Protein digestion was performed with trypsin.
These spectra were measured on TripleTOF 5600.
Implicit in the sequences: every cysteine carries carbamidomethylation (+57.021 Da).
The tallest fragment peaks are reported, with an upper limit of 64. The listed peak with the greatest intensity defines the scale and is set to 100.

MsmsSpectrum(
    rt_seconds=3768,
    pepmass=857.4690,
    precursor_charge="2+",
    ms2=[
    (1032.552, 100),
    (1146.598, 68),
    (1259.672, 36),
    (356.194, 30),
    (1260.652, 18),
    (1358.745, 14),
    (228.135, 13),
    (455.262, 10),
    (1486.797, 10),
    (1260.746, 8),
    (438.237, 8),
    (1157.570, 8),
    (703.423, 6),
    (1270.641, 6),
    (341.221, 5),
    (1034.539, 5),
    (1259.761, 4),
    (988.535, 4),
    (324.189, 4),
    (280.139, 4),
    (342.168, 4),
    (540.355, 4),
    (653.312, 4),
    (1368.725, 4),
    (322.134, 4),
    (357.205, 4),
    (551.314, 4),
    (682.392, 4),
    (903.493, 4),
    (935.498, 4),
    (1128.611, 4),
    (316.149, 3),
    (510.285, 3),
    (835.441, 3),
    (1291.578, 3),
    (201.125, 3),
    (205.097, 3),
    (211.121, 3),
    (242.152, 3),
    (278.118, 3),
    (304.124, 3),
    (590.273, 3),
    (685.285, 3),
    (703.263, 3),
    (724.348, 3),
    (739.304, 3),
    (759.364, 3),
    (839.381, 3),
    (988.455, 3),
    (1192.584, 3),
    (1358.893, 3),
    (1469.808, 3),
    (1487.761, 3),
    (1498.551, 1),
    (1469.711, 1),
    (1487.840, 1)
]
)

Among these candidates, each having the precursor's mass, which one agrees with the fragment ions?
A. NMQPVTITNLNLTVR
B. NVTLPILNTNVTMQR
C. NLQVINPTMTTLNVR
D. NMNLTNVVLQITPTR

C, which is NLQVINPTMTTLNVR. Tally of matched b and y ions: 0 for A, 0 for B, 11 for C and 0 for D.

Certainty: very strong, 99%
Fragment ions: 228.14 is b2, 242.15 is int. LQ, 341.22 is int. LQV, 356.19 is b3, 438.24 is b4-NH3, 455.26 is b4, 551.31 is b5-NH3, 682.39 is b6, 703.42 is y6, 935.50 is y8, 1032.55 is y9, 1146.60 is y10, 1259.67 is y11, 1358.75 is y12, 1486.80 is y13